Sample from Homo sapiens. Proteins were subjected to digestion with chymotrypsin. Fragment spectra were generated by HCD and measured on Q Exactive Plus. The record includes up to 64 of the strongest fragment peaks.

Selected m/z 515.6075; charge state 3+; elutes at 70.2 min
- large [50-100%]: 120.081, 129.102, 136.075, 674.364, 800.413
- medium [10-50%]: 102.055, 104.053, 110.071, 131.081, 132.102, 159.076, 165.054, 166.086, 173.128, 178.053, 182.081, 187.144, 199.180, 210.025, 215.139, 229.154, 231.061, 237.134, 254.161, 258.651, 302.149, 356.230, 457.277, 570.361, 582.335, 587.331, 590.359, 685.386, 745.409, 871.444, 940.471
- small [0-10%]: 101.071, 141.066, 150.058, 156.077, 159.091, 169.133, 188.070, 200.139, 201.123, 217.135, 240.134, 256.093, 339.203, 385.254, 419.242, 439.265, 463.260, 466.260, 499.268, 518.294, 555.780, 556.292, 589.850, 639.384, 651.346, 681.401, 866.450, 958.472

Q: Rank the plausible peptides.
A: KNITLDDASAPRLM - high, 99%

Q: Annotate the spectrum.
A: 150.058: y1, 419.242: y3, 258.651: y4^2, 587.331: y5, 674.364: y6, 745.409: y7, 356.230: b3, 457.277: b4, 570.361: b5, 685.386: b6, 800.413: b7, 871.444: b8, 958.472: b9, 499.268: y4-NH3, 339.203: b3-NH3, 439.265: b4-H2O, 940.471: b9-H2O, 104.053: imm M

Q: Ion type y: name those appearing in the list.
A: y1, y3, y4, y5, y6 and y7.